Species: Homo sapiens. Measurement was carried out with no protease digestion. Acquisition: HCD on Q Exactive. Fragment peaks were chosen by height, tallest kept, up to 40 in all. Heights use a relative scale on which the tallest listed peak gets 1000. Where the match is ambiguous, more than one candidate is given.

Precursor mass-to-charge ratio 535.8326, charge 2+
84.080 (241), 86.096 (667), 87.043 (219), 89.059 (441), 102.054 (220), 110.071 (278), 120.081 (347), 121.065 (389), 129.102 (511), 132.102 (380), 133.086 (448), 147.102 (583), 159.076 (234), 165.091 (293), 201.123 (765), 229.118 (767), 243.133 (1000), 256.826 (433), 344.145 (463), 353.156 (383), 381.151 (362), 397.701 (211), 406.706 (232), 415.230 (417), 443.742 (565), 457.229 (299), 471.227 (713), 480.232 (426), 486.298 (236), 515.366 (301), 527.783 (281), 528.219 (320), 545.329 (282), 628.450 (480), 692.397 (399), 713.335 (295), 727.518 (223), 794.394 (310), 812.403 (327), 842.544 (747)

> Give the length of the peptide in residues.
A total of 9 residues.

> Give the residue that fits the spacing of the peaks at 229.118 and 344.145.
The match is aspartate (D): gap 115.027, residue mass 115.027.

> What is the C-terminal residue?
Leucine or isoleucine [L/I].

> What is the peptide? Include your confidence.
VEDVIVRKL (secure, 99%)

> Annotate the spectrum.
229.118: b2; 201.123: a2; 842.544: y7; 86.096: Imm-L/I; 628.450: y5; 344.145: b3; 132.102: y1; 515.366: y4; 457.229: internal EDVI; 84.080: Imm-K-NH3; 486.298: y8^2; 727.518: y6; 102.054: Imm-E
Likely also present: GEGHFGKVEL/2 at m/z 536.77, with 381.151: b4; 528.219: b5; 545.329: y5; 692.397: y6; 713.335: b7; 812.403: b8